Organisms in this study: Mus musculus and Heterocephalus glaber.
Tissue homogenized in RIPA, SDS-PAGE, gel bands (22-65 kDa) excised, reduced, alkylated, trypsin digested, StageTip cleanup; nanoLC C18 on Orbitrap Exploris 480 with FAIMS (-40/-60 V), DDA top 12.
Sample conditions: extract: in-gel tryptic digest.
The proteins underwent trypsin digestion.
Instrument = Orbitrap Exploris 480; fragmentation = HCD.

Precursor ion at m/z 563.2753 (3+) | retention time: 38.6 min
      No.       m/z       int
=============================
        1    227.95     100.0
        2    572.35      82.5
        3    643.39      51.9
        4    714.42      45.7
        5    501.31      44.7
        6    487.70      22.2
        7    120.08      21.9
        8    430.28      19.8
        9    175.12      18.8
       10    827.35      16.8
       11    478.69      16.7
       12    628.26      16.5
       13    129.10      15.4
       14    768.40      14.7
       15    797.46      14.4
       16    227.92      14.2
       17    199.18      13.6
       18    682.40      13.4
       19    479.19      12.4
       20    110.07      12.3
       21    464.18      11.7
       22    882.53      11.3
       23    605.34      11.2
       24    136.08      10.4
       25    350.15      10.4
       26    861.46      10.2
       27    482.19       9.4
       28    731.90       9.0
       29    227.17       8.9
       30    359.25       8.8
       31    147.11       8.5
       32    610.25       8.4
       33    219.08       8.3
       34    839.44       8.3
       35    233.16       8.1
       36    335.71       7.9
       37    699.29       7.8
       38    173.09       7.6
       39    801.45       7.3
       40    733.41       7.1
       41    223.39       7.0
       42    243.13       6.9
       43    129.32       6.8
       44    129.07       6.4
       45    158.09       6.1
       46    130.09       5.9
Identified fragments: y1 = 175.12, y3 = 359.25, y4 = 430.28, y5 = 501.31, y6 = 572.35, y7 = 643.39, y8 = 714.42, y9 = 861.46, b6 = 628.26, b7 = 699.29, b8 = 827.35, y9-CH4SO = 797.46, b5-NH3 = 482.19, b6-H2O = 610.25, a2 = 158.09, int(M[+15.9949]A) = 219.08
Assignment: QGPTDEAQM[+15.9949]AAAAALAR
Conf.: 0.99
Elemental formula: C68H114N22O26S
Theoretical neutral mass: 1686.7995 Da
Intensity explained: 47%
Bond coverage: 10 of 16
Residues the ladder does not order: Q1-E6, L15-A16